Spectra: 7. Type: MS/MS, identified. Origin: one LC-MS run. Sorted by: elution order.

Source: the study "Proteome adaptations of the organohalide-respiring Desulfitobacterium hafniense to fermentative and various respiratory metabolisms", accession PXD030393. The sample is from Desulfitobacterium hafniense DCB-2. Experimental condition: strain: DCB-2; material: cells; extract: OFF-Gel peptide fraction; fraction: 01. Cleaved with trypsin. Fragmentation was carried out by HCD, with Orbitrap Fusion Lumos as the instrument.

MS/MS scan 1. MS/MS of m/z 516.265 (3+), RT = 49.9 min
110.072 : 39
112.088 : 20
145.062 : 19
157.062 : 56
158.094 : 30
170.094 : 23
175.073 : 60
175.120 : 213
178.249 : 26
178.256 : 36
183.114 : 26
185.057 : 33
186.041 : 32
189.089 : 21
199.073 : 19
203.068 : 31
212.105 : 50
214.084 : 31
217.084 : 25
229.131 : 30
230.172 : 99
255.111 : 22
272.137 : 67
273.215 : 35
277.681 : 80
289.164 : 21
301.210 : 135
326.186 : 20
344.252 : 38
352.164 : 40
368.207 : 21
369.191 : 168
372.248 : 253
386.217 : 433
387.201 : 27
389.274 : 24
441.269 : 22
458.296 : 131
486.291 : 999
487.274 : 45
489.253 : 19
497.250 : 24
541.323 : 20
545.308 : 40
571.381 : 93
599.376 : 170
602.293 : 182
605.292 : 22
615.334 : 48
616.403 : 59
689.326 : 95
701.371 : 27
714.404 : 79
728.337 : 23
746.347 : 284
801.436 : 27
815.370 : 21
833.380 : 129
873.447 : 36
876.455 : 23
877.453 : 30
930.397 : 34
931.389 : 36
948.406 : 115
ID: [TMT6plex]-AANIN[Deamidated]SGSSEPNR, 99%
Calculated mass: 1545.7586 Da
Backbone bonds with an ion: 11 of 12
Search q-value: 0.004
Protein match: Large ribosomal subunit protein uL11 (rplK, B8G1V0)
Location: 82-94
Fragment assignments: b3 = 486.291 | y3 = 386.217 | y7 = 746.347 | b2 = 372.248 | y1 = 175.120 | y5 = 602.293 | b4 = 599.376 | y3-NH3 = 369.191 | b1 = 301.210 | a3 = 458.296 | y8 = 833.380 | y9 = 948.406 | whole tag = 230.172 | y6 = 689.326 | a4 = 571.381 | b5 = 714.404 | y2-NH3 = 272.137 | internal SS = 175.073 | internal SS-H2O = 157.062 | internal PN = 212.105 | a2 = 344.252 | y9-NH3 = 931.389 | a1 = 273.215 | y9-H2O = 930.397 | internal N[Deamidated]S-H2O = 185.057 | internal N[Deamidated]S = 203.068 | y1-NH3 = 158.094 | b6 = 801.436 | internal SE = 217.084 | y4-H2O = 497.250 | y7-H2O = 728.337 | y2 = 289.164 | internal SE-CO = 189.089 | y8-H2O = 815.370 | y3-H2O = 368.207 | immonium R-NH3 = 112.088 | internal SE-H2O = 199.073 | internal SG = 145.062

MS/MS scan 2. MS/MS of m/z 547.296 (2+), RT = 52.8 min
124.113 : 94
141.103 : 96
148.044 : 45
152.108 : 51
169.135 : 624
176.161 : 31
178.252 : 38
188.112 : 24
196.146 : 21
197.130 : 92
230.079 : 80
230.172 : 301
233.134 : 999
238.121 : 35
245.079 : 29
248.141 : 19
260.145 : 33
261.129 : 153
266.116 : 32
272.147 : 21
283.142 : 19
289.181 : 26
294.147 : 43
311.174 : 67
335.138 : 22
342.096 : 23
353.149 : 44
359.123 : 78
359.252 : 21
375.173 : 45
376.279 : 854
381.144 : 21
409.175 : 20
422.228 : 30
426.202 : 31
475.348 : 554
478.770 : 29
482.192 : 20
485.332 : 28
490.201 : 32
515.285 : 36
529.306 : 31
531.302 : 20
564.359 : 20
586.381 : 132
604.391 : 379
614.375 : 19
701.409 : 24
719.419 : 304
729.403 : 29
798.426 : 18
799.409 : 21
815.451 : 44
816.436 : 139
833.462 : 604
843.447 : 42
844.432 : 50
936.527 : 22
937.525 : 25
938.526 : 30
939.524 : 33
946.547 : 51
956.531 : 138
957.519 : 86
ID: M[Oxidation]INDEVK[TMT6plex], 99%
Calculated mass: 1092.5688 Da
Backbone bonds with an ion: 6 of 6
Protein match: Pyridoxamine 5'-phosphate oxidase-related FMN-binding (Dhaf_0013, B8FXX7)
Location: 2-8
Fragment assignments: a2 = 233.134 | y1 = 376.279 | y5 = 833.462 | y2 = 475.348 | y3 = 604.391 | y4 = 719.419 | whole tag = 230.172 | b2 = 261.129 | y5-NH3 = 816.436 | y3-H2O = 586.381 | b2-CH4SO = 197.130 | internal ND = 230.079 | internal NDE = 359.123 | b3-CH4SO = 311.174 | y6 = 946.547 | b3 = 375.173 | y5-H2O = 815.451 | b4 = 490.201 | b4-CH4SO = 426.202 | internal DE = 245.079 | y4-H2O = 701.409 | y1-NH3 = 359.252

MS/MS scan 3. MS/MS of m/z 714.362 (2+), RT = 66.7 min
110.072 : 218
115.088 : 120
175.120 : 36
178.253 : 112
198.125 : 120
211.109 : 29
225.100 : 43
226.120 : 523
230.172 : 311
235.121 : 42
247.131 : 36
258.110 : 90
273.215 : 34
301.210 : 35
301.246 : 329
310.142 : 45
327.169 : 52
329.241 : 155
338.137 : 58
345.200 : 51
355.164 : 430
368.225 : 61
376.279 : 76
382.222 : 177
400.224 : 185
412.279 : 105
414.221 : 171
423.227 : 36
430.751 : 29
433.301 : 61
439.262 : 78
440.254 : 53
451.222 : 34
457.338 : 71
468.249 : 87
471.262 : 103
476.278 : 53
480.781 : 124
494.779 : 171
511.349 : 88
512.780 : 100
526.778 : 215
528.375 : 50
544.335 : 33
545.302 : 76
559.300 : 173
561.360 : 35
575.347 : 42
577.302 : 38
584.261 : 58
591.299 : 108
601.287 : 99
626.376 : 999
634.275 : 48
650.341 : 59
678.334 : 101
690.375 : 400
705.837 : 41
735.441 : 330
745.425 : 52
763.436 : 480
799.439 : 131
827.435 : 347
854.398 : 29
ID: [TMT6plex]-VM[Oxidation]VDHPQEID, 99%
Calculated mass: 1426.6965 Da
Backbone bonds with an ion: 7 of 9
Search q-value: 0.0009
Protein match: Fructose-1,6-bisphosphate aldolase, class II (Dhaf_4839, B8FZ82)
Location: 246-255
Fragment assignments: b4-CH4SO = 626.376 | b5-CH4SO = 763.436 | internal PQE = 355.164 | b4 = 690.375 | b5 = 827.435 | a1 = 301.246 | whole tag = 230.172 | immonium H = 110.072 | b7^2 = 526.778 | b5^2 = 414.221 | b1 = 329.241 | a5 = 799.439 | b8^2 = 591.299 | b2-CH4SO = 412.279 | y5 = 601.287 | b3-CH4SO = 511.349 | internal PQEI = 468.249 | y5-NH3 = 584.261 | b2 = 476.278 | b3 = 575.347 | y2 = 247.131

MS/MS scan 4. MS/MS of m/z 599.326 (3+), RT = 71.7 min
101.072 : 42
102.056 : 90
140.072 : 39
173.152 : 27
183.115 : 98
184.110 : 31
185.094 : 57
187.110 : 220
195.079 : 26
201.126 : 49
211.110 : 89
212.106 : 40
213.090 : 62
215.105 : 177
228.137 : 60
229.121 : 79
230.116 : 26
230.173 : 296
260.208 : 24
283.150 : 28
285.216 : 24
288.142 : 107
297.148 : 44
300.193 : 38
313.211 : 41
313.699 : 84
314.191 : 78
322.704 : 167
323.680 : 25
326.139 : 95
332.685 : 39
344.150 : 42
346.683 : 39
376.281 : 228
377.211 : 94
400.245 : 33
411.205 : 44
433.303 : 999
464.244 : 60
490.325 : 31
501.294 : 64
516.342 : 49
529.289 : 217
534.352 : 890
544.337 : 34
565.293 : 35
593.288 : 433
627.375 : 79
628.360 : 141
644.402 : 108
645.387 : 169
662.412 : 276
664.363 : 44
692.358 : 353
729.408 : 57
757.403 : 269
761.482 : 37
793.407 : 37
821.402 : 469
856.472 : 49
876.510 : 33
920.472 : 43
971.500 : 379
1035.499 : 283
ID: [TMT6plex]-M[Oxidation]SEVEVDVQTGK[TMT6plex], 99%
Calculated mass: 1794.9439 Da
Backbone bonds with an ion: 11 of 11
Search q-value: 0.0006
Protein match: Aldehyde oxidase and xanthine dehydrogenase molybdopterin binding (Dhaf_3146, B8G1B6)
Location: 773-784
Fragment assignments: y2 = 433.303 | y3 = 534.352 | b5 = 821.402 | b3 = 593.288 | b7-CH4SO = 971.500 | b4 = 692.358 | whole tag = 230.173 | b7 = 1035.499 | y4 = 662.412 | b5-CH4SO = 757.403 | y1 = 376.281 | internal VD-CO = 187.110 | b3-CH4SO = 529.289 | internal VD = 215.105 | y4-NH3 = 645.387 | y4-H2O^2 = 322.704 | b4-CH4SO = 628.360 | y4-H2O = 644.402 | internal EVD-H2O = 326.139 | b1 = 377.211 | immonium E = 102.056 | internal EV-H2O = 211.110 | internal EV = 229.121 | b2 = 464.244 | internal VQ = 228.137 | y3-H2O = 516.342 | b6-CH4SO = 856.472 | internal EV-CO = 201.126 | a4 = 664.363 | b6 = 920.472 | immonium Q = 101.072 | internal EVD = 344.150 | internal QT-H2O = 212.106 | y5 = 761.482 | a5 = 793.407 | a3 = 565.293 | y6 = 876.510 | b2-CH4SO = 400.245 | internal QT = 230.116

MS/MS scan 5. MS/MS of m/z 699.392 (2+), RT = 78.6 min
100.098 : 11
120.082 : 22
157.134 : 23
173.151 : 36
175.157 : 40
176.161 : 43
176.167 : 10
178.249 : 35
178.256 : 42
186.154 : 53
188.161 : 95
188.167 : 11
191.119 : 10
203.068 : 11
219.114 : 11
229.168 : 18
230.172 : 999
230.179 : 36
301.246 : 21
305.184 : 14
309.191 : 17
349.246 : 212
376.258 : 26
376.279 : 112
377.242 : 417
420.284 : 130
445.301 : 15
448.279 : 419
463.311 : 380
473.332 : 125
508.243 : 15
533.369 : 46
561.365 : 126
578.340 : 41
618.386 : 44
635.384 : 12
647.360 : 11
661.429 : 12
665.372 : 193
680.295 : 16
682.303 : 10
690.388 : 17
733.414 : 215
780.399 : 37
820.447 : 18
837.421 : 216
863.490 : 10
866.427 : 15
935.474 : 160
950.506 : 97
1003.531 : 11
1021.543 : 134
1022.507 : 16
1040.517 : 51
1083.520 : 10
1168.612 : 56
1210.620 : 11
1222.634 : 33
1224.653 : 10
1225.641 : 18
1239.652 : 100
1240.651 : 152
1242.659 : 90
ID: [TMT6plex]-FAIGDSDSK[TMT6plex], 99%
Calculated mass: 1396.7604 Da
Backbone bonds with an ion: 8 of 8
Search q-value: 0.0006
Fragment assignments: whole tag = 230.172 | b2 = 448.279 | b1 = 377.242 | y2 = 463.311 | y6 = 837.421 | b5 = 733.414 | a1 = 349.246 | y4 = 665.372 | b7 = 935.474 | y8 = 1021.543 | a2 = 420.284 | b3 = 561.365 | y1 = 376.279 | y7 = 950.506 | a3 = 533.369 | b4 = 618.386 | y3 = 578.340 | y5 = 780.399 | immonium F = 120.082 | b6 = 820.447 | precursor-H2O^2 = 690.388 | b8 = 1022.507 | y2-H2O = 445.301 | y4-H2O = 647.360 | y8-H2O = 1003.531 | internal DS = 203.068

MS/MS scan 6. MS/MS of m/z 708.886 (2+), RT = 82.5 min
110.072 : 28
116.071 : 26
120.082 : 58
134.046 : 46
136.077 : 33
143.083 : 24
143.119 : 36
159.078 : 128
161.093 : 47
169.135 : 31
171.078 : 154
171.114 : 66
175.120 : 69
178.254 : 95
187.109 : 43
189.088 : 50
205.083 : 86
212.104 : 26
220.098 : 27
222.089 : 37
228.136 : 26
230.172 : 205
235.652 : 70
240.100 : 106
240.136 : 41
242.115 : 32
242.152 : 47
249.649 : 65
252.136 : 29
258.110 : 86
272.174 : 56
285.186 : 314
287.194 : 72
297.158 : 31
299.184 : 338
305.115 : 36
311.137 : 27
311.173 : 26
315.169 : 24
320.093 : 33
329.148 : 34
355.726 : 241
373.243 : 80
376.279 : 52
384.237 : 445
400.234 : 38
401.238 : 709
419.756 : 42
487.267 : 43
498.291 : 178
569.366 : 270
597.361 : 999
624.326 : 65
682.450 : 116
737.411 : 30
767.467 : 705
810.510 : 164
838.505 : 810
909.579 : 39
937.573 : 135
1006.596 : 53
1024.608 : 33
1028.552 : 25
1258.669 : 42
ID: [TMT6plex]-GNPVIGAVSTSAD, 99%
Calculated mass: 1415.7459 Da
Backbone bonds with an ion: 10 of 12
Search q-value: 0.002
Protein match: Putative cell wall binding repeat 2-containing protein (Dhaf_4483, B8FWI6)
Location: 936-948
Fragment assignments: b4 = 597.361 | b7 = 838.505 | b2 = 401.238 | b6 = 767.467 | a4 = 569.366 | whole tag = 230.172 | b3 = 498.291 | a7 = 810.510 | internal ST-H2O = 171.078 | b8 = 937.573 | internal SA = 159.078 | y2 = 205.083 | a2 = 373.243 | b1 = 287.194 | internal IG = 171.114 | b9-H2O = 1006.596 | internal ST = 189.088 | internal IGA = 242.152 | internal ST-CO = 161.093 | y1 = 134.046 | internal VS = 187.109 | a8 = 909.579 | internal IG-CO = 143.119 | b9 = 1024.608 | internal NPV = 311.173 | internal NP = 212.104 | internal GAV = 228.136 | internal GAVS = 315.169

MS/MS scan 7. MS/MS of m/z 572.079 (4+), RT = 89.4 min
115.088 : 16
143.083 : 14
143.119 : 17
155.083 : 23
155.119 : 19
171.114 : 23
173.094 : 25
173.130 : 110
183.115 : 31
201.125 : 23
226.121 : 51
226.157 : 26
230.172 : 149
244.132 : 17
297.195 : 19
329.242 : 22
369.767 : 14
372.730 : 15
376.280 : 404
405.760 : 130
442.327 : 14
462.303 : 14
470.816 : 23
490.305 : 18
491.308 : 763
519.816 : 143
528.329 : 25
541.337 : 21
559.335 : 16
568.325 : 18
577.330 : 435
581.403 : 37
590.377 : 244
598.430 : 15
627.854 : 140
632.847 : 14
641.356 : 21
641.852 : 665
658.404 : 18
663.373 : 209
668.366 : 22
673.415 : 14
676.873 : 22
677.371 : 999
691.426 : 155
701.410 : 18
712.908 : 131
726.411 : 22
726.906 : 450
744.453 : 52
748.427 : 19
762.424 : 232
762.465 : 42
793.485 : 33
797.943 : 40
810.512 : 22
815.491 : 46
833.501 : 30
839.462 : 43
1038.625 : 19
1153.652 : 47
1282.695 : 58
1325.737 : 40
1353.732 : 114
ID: [TMT6plex]-VIRPDLDDEAVAATVDK[TMT6plex], 99%
Calculated mass: 2284.2680 Da
Backbone bonds with an ion: 15 of 16
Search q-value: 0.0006
Protein match: Small ribosomal subunit protein bS6 (rpsF, B8G0J4)
Location: 9-25
Fragment assignments: b10^2 = 677.371 | y2 = 491.308 | b9^2 = 641.852 | b11^2 = 726.906 | b8^2 = 577.330 | y1 = 376.280 | y3 = 590.377 | b12^2 = 762.424 | y4 = 691.426 | whole tag = 230.172 | b7^2 = 519.816 | b5^2 = 405.760 | b10 = 1353.732 | internal TV-CO = 173.130 | b9 = 1282.695 | y5-H2O = 744.453 | internal AAT-H2O = 226.121 | b8 = 1153.652 | y6-H2O = 815.491 | b14-H2O^2 = 839.462 | y5 = 762.465 | b13^2 = 797.943 | a10 = 1325.737 | b3-NH3 = 581.403 | b5-NH3 = 793.485 | internal TV-H2O = 183.115 | y6 = 833.501 | internal AT = 173.094 | internal AT-H2O = 155.083 | internal TV = 201.125 | internal AV = 171.114 | b1 = 329.242 | b5 = 810.512 | b10-H2O^2 = 668.366 | b7 = 1038.625 | b8-H2O^2 = 568.325 | internal AAT = 244.132 | internal AV-CO = 143.119 | internal AA-CO = 115.088 | y5-H2O^2 = 372.730 | b3 = 598.430 | internal AA = 143.083 | b9-H2O^2 = 632.847 | y4-H2O = 673.415 | b2 = 442.327 | b6^2 = 462.303